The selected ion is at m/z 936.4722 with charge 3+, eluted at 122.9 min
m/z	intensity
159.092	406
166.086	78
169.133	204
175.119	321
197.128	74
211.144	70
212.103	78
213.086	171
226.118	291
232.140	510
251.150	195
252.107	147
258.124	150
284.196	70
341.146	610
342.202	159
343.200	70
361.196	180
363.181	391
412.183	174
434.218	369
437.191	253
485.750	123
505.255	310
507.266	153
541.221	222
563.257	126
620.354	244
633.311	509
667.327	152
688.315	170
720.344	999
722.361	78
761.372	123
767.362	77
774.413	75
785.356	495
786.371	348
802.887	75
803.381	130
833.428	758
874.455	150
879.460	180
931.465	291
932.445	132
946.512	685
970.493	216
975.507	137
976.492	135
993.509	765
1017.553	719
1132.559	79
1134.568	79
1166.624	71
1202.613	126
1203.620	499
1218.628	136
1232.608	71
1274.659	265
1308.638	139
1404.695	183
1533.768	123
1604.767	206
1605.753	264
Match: HLQQLTGTNPQDAEAWALLSQAAMGR (prob. 90%)
Modified residues: none; Chemical formula: C120H191N37O39S; Error: +4.5 ppm; Share of listed intensity explained: 71%; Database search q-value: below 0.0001; Stretches of unproven order: H1-L2, T6-T8, P10-Q11
Labelled peaks:
159.092,immonium W
175.119,y1
212.103,NP internal
226.118,PQ internal
232.140,y2
251.150,b2
258.124,AW internal
341.146,PQD internal
343.200,QLT internal
363.181,y3
412.183,PQDA internal
434.218,y4
505.255,y5
507.266,b4
541.221,PQDAE internal
620.354,b5
633.311,y6
667.327,b12++
720.344,y7
767.362,b14++
802.887,b15++
803.381,b15++ isotope
833.428,y8
879.460,b8
946.512,y9
975.507,b9-H2O
976.492,b9-NH3
993.509,b9
1017.553,y10
1203.620,y11
1218.628,b11
1274.659,y12
1308.638,b25-NH3++
1404.695,b13
1604.767,b15

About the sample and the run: Organisms in this study: Alteromonas macleodii and Ruegeria pomeroyi DSS-3. Experimental condition: strain: DSS-3; material: cells; medium: acetate. The digesting enzyme was trypsin. What were the spectra measured on? Orbitrap Fusion.